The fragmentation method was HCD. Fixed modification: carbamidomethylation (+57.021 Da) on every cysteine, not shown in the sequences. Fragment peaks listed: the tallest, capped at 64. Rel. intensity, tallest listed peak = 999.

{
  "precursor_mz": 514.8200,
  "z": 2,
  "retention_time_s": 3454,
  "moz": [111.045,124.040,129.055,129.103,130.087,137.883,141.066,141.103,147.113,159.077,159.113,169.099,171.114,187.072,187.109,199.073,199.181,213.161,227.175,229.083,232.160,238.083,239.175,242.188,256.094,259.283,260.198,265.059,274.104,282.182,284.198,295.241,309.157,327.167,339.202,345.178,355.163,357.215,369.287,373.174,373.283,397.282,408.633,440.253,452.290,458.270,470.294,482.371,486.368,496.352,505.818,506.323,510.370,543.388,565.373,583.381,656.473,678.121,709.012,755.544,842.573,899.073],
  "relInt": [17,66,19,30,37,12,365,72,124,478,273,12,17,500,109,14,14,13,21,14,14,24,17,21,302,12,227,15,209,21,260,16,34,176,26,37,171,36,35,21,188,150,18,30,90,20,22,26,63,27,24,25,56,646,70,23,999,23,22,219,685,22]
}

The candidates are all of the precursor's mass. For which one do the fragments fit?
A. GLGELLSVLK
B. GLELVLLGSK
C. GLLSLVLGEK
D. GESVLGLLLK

D. A count of matched b and y ions gives 3 for A, 2 for B, 4 for C and 11 for D.

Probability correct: 0.90
Fragment assignments: 147.113 -> y1, 260.198 -> y2, 373.283 -> y3, 486.368 -> y4, 543.388 -> y5, 656.473 -> y6, 755.544 -> y7, 842.573 -> y8, 187.072 -> b2, 274.104 -> b3, 373.174 -> b4, 129.103 -> y1-H2O, 130.087 -> y1-NH3, 242.188 -> y2-H2O, 256.094 -> b3-H2O, 355.163 -> b4-H2O, 159.077 -> a2, 345.178 -> a4, 505.818 -> precursor-H2O^2, 159.113 -> internal SV-CO, 169.099 -> internal SV-H2O, 171.114 -> internal LG, 187.109 -> internal SV, 199.181 -> internal LL-CO, 213.161 -> internal VL, 227.175 -> internal LL, 284.198 -> internal LGL, 357.215 -> internal SVLG, 397.282 -> internal LGLL, 506.323 -> precursor-H2O^2 iso1